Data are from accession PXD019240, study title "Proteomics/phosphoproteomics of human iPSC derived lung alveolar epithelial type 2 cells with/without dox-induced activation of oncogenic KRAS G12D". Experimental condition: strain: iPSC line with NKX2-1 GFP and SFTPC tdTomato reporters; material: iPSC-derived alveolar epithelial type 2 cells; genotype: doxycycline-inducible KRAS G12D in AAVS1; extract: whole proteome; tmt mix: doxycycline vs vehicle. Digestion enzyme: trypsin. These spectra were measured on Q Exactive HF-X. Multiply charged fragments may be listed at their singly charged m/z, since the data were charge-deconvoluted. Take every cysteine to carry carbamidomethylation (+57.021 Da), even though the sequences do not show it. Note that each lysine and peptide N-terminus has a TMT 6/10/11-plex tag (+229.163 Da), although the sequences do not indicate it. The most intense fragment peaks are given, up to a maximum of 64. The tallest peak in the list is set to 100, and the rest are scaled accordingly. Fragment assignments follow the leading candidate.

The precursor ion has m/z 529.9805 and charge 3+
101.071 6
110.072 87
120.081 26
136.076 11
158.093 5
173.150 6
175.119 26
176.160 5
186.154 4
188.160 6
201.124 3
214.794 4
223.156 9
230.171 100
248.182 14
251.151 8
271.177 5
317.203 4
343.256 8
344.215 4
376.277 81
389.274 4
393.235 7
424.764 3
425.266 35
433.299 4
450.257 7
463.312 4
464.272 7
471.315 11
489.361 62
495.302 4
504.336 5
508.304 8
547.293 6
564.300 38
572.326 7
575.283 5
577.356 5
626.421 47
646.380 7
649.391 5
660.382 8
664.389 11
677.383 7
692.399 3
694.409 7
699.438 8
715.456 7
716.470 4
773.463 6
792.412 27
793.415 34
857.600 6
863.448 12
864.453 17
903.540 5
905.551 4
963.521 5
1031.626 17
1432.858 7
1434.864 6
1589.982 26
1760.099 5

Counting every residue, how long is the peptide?
10 residues in total.

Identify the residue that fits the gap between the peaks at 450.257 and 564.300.
Subtraction gives 114.043, which matches the residue mass of asparagine (N) (114.043).

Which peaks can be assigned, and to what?
mz,ion
376.277,y1 +K
489.361,y2 +L
626.421,y3 +H
393.235,b1 +Y
450.257,b2 +G
564.300,b3 +N
677.383,b4 +I
792.412,b5 +D
863.448,b6 +A
649.391,a4
223.156,internal HL-CO
251.151,internal HL
110.072,Imm-H
136.076,Imm-Y
230.171,cleaved tag

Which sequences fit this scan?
{"YGNIDAVHLK": "99%"}

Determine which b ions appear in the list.
b1, b2, b3, b4, b5 and b6.

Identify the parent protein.
Glycine dehydrogenase (decarboxylating), mitochondrial (GLDC, P23378), residues 673 to 682.

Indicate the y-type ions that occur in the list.
y1, y2 and y3.